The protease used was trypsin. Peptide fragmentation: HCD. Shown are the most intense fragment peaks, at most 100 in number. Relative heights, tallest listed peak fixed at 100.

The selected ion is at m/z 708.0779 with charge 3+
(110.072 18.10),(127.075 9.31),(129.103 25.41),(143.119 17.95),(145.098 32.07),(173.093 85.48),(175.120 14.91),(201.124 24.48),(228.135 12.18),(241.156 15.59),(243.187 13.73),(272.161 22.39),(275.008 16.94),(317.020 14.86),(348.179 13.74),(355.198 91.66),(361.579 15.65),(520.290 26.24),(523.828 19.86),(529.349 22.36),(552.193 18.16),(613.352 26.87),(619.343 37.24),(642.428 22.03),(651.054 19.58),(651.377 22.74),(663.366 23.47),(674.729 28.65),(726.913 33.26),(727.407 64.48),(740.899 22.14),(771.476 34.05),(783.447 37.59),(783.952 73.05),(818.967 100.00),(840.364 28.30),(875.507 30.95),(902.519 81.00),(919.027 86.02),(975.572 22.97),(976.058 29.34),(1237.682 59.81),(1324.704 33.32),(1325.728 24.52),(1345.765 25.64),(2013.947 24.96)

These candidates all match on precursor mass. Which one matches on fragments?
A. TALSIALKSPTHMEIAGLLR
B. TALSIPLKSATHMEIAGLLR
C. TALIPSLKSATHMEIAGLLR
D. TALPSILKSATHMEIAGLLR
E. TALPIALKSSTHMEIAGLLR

(A)

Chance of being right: 99%
Labelled peaks:
y15^2	818.967
b4-H2O	355.198
y17^2	919.027
b2	173.093
y8	902.519
y11	1237.682
y14^2	783.447
y11^2	619.343
y7	771.476
y12	1324.704
y13^2	726.913
a2	145.098
y16^2	875.507
y9^2	520.290
LS internal	201.124
y18^2	975.572
ALS internal	272.161
y5	529.349
b14^2	740.899
y6	642.428
Imm-H	110.072
y1	175.120